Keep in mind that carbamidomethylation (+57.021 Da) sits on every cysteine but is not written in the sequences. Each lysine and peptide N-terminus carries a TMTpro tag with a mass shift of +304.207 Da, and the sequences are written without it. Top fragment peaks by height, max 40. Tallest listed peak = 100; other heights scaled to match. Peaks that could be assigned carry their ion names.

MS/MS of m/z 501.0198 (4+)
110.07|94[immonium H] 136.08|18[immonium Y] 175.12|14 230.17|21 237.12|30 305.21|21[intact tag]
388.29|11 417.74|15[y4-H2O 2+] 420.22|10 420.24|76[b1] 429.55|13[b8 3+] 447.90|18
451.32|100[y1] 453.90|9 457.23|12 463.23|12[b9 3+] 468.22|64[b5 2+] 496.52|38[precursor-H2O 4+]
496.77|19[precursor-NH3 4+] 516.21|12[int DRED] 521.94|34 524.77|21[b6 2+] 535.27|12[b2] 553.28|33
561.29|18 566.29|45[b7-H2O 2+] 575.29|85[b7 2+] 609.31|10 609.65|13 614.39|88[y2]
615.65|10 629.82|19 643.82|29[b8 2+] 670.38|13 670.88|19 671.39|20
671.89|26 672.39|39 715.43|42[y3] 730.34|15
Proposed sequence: DDREDITHTYK
Conf.: 0.99
Chemical formula: C74[13C]14H139N19[15N]4O29 | Monoisotopic mass: 2000.0460 Da | Error: +2.0 ppm | Bond coverage: 8 of 10 | Source protein: Protein-glutamine gamma-glutamyltransferase 2 (Tgm2, P21981) | Protein's organism: Mus musculus

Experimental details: This sample is of Mus musculus origin. Protease for the digest: trypsin. Run on Orbitrap Fusion Lumos, fragmented with HCD.